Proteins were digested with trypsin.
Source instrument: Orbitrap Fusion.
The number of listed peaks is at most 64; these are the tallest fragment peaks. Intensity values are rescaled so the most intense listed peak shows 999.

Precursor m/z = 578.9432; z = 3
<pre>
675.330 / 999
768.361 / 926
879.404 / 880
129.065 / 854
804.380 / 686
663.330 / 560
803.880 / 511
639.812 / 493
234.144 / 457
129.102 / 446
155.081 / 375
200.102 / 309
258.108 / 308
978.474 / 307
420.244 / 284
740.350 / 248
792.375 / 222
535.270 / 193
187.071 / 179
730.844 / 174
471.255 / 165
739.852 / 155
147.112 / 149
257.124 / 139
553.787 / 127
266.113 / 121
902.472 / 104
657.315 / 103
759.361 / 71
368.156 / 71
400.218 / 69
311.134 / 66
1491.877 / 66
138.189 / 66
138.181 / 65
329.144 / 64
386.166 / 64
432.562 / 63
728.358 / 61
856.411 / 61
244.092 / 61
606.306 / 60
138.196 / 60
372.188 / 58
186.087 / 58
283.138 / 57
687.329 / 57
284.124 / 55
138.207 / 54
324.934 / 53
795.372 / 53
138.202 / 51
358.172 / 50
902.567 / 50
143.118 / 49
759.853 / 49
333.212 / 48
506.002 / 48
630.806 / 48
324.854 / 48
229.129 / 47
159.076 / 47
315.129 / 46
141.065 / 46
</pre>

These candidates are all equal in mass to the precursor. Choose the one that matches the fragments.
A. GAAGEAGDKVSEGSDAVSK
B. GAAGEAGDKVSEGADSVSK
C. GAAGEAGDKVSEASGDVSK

Answer: B (GAAGEAGDKVSEGADSVSK). Matched ions (b and y): 19 for A, 21 for B and 18 for C.

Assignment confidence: 99%
Annotation: b2+ = 129.065, y1-H2O+ = 129.102, y1+ = 147.112, internal GE-CO = 159.076, internal GE = 187.071, b3+ = 200.102, a4+ = 229.129, y2+ = 234.144, internal AGD = 244.092, b4+ = 257.124, internal AGE = 258.108, internal GEAG = 315.129, internal AAGE = 329.144, y3+ = 333.212, a5+ = 358.172, b5-H2O+ = 368.156, internal AGDK = 372.188, b5+ = 386.166, internal GDKV = 400.218, y4+ = 420.244, y5+ = 535.270, y11++ = 553.787, y6+ = 606.306, y13-H2O++ = 630.806, y13++ = 639.812, y7+ = 663.330, y14++ = 675.330, y15-H2O++ = 730.844, y15++ = 739.852, y15++ isotope = 740.350, y16-H2O++ = 759.361, y16-NH3++ = 759.853, y16++ = 768.361, y8+ = 792.375, y17-NH3++ = 795.372, y17++ = 803.880, y17++ isotope = 804.380, b10+ = 856.411, y9+ = 879.404, y10+ = 978.474